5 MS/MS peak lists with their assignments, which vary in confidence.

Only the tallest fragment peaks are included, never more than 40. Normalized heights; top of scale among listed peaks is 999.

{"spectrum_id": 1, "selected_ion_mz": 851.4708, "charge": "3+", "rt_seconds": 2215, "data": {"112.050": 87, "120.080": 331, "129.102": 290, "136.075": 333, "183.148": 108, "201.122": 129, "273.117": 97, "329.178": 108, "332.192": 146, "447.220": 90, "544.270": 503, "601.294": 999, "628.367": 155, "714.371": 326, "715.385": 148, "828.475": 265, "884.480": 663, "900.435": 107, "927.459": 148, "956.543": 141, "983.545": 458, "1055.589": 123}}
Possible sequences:
  KVVSDVSLQVESGQIVGLLGPN[+0.9840]GAGK, high, 90%
PTMs: deamidation on N22
Elemental formula: C111H190N30O38
Calculated mass: 2551.3857 Da
Measured neutral mass: 2551.391 Da
Order not fixed by the main ion series: K1-V6, E11-I15, G17-L18, G23-K26
Ions assigned: 129.102 -> y1-H2O, 201.122 -> internal-SL, 273.117 -> internal-SGQ, 329.178 -> internal-SLQ, 332.192 -> y4, 447.220 -> y5, 544.270 -> y6, 601.294 -> y7, 628.367 -> b6, 714.371 -> y8, 715.385 -> b7, 828.475 -> b8, 884.480 -> y10, 956.543 -> b9, 983.545 -> y11, 1055.589 -> b10

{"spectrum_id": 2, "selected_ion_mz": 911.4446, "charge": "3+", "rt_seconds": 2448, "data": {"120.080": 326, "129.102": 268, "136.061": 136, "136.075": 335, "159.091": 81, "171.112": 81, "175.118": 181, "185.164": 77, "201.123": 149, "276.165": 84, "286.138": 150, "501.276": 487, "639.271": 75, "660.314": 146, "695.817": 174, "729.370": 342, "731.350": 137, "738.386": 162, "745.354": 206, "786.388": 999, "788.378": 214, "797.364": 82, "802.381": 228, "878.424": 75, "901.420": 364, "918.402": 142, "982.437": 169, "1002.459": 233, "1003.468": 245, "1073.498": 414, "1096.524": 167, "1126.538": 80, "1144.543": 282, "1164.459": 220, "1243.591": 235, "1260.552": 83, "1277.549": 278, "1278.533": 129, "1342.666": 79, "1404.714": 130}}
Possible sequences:
  N[+0.9840]MITGAAQM[+15.9949]DGGILVVAATDGPMPQTR, low, 45%
  N[+0.9840]M[+15.9949]ITGAAQMDGGILVVAATDGPMPQTR, very low, 35%
  NMITGAAQ[+0.9840]M[+15.9949]DGGILVVAATDGPMPQTR, very low, 10%
Too few site-determining ions to place the modification firmly.
Measured neutral mass: 2731.312 Da
Ions assigned, assuming the first: 171.112 -> internal-GI, 175.118 -> y1, 276.165 -> y2, 501.276 -> y4, 729.370 -> y6, 786.388 -> y7, 901.420 -> y8, 1002.459 -> y9, 1003.468 -> y9 M+1, 1073.498 -> y10, 1126.538 -> y11-H2O, 1144.543 -> y11, 1164.459 -> b12, 1243.591 -> y12, 1277.549 -> b13, 1342.666 -> y13

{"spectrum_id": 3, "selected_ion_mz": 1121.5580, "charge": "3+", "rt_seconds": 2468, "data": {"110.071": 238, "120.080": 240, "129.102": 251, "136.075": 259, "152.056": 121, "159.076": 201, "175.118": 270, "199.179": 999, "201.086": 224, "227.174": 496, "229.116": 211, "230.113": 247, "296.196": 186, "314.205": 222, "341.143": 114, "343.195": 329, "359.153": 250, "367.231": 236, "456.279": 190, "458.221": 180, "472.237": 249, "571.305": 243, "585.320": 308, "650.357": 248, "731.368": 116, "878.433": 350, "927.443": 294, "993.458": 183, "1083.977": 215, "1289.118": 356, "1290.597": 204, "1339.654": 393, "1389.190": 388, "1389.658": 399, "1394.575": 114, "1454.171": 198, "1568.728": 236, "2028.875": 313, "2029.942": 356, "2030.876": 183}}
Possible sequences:
  IISAAEVTGAVAIHPGYGFLSEN[+0.9840]ADFAEQVER, low, 40%
  IISAAEVTGAVAIHPGYGFLSENADFAEQVER as its M+1 isotope, very low, 10%
Deamidation and a 13C precursor both add about 1 Da.
Measured neutral mass: 3361.652 Da
Ions assigned, assuming the first: 110.071 -> Imm-H, 120.080 -> Imm-F, 136.075 -> Imm-Y, 159.076 -> internal-SA, 175.118 -> y1, 199.179 -> a2, 201.086 -> internal-AE, 227.174 -> b2, 229.116 -> internal-EV, 230.113 -> internal-SAA, 296.196 -> b3-H2O, 314.205 -> b3, 343.195 -> internal-ISAA, 359.153 -> internal-SAAE, 367.231 -> b4-H2O, 456.279 -> b5, 585.320 -> b6, 731.368 -> y6, 878.433 -> y7, 993.458 -> y8, 1083.977 -> y19^2+, 1389.658 -> y26^2+, 1454.171 -> y27^2+, 1568.728 -> y30^2+

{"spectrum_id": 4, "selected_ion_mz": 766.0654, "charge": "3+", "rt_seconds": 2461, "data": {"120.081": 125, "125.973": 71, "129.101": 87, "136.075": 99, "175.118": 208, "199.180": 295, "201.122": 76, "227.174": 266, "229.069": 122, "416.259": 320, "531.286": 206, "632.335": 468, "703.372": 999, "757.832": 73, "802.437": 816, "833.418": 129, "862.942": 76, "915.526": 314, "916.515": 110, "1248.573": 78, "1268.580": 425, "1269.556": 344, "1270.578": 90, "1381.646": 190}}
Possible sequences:
  ILEQFTQGDVDILVATDVAAR with a sodium ion in place of a proton (+21.982 Da); the site is not settled, high, 90%
Measured neutral mass: 2295.174 Da
Ions assigned: 120.081 -> Imm-F, 175.118 -> y1, 199.180 -> a2, 227.174 -> b2, 416.259 -> y4, 531.286 -> y5, 632.335 -> y6, 703.372 -> y7, 802.437 -> y8, 833.418 -> y16^2+, 915.526 -> y9, 1268.580 -> b11, 1381.646 -> b12

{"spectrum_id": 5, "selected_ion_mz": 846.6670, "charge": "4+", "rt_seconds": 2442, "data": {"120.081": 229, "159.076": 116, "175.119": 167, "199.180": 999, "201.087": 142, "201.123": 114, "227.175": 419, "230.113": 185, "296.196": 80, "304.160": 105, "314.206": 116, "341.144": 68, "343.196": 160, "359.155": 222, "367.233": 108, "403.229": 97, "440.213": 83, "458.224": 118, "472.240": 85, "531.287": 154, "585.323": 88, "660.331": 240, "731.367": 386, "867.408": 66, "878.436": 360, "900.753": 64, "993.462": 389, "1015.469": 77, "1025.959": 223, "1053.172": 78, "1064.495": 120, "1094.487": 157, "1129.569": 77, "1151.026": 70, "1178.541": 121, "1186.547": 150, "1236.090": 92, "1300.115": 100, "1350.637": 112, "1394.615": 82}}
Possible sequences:
  IISAAEVTGAVAIHPGYGFLSENADFAEQVER and a sodium ion in place of a proton (+21.982 Da), position not fixed by the fragments, high, 90%
Measured neutral mass: 3382.639 Da
Ions assigned: 120.081 -> Imm-F, 159.076 -> internal-SA, 175.119 -> y1, 199.180 -> a2, 201.087 -> internal-AE, 201.123 -> internal-IS, 227.175 -> b2, 230.113 -> internal-SAA, 296.196 -> b3-H2O, 304.160 -> y2, 314.206 -> b3, 343.196 -> internal-ISAA, 359.155 -> internal-SAAE, 367.233 -> b4-H2O, 403.229 -> y3, 531.287 -> y4, 585.323 -> b6, 660.331 -> y5, 731.367 -> y6, 878.436 -> y7, 900.753 -> y25^3+, 993.462 -> y8, 1025.959 -> y18^2+, 1053.172 -> y30^3+, 1064.495 -> y9, 1094.487 -> y19^2+, 1151.026 -> y20^2+, 1178.541 -> y10, 1186.547 -> y21^2+, 1236.090 -> y22^2+, 1300.115 -> y24^2+, 1350.637 -> y25^2+

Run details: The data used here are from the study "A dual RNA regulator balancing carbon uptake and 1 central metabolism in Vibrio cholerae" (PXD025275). This one is from Vibrio cholerae O1 biovar El Tor str. N16961. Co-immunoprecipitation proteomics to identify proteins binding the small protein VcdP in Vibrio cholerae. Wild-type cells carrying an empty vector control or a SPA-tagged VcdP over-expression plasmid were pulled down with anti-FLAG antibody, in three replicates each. Peptides were generated by digestion with trypsin. Acquired on Q Exactive Plus with HCD.